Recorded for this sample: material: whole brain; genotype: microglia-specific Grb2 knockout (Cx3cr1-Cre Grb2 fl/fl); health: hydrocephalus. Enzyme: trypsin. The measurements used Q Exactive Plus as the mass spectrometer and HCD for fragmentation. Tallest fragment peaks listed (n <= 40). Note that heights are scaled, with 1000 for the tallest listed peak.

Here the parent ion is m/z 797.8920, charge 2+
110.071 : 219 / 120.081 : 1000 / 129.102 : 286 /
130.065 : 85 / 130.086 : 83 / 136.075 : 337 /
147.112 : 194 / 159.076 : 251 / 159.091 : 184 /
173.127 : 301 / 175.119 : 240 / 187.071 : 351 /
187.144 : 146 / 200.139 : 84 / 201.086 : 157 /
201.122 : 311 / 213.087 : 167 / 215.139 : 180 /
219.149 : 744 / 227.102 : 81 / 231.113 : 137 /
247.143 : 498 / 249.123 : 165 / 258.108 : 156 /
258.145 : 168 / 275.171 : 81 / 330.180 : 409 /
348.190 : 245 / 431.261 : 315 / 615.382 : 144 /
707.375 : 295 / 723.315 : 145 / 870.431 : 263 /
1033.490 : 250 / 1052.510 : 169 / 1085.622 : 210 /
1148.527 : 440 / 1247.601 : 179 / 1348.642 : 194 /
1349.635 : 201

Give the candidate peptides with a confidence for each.
VFTVDYYFEGVQK
Conf.: 99%

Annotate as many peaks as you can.
120.081 = imm. F; 129.102 = y1-H2O; 130.086 = y1-NH3; 136.075 = imm. Y; 147.112 = y1; 159.076 = int. EG-CO; 173.127 = int. TV-CO; 187.071 = int. EG; 201.122 = int. TV; 219.149 = a2; 231.113 = int. FT-H2O; 247.143 = b2; 249.123 = int. FT; 258.145 = y2-NH3; 275.171 = y2; 330.180 = b3-H2O; 348.190 = b3; 431.261 = y4; 707.375 = y6; 870.431 = y7; 1033.490 = y8; 1148.527 = y9; 1247.601 = y10; 1348.642 = y11; 1349.635 = y11 isotope

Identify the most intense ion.
Ion: imm. F. m/z: 120.081. Corresponds to the immonium ion of phenylalanine.

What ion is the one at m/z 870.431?
m/z 870.431 is labelled y7, which refers to the last 7 residues (YFEGVQK), charge 1+.

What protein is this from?
Copine-7 (Cpne7, Q0VE82), residues 74 to 86.